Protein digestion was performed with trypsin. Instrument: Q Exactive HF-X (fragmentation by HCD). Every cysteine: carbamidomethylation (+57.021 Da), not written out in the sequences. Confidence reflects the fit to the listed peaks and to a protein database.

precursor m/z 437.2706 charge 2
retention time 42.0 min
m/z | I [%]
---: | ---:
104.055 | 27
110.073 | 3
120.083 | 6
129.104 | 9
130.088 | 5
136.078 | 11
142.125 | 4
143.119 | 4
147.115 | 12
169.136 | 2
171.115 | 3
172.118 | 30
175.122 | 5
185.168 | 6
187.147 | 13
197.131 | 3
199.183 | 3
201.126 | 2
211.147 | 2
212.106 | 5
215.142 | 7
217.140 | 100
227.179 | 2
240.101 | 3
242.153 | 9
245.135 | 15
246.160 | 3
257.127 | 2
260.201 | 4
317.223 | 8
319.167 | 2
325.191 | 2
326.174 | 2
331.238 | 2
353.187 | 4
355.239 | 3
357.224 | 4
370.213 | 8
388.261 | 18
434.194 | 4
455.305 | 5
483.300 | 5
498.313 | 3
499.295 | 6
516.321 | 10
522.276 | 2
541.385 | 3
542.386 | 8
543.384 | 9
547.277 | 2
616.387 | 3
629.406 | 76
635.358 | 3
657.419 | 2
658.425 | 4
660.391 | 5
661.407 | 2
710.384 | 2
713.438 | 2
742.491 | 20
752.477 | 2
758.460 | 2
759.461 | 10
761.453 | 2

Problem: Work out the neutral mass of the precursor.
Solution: Evaluating 2 × (m/z − 1.00728) gives 872.527 Da.

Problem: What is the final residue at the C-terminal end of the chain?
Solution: Residue: lysine (K).

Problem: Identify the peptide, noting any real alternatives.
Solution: MILQAGIK (high, 99%)

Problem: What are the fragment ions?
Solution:
immonium M: 104.055
y1-H2O: 129.104
y1-NH3: 130.088
GI-CO internal: 143.119
y1: 147.115
GI internal: 171.115
IL-CO internal: 199.183
a2: 217.140
IL internal: 227.179
LQ internal: 242.153
b2: 245.135
QAG internal: 257.127
y2: 260.201
y3: 317.223
ILQ internal: 355.239
LQAG internal: 370.213
y4: 388.261
y5-NH3: 499.295
y5: 516.321
y6: 629.406
y7: 742.491

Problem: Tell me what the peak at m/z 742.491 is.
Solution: The ion y7 accounts for m/z 742.491: the last 7 residues (ILQAGIK), charge 1+.

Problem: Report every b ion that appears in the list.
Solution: b2.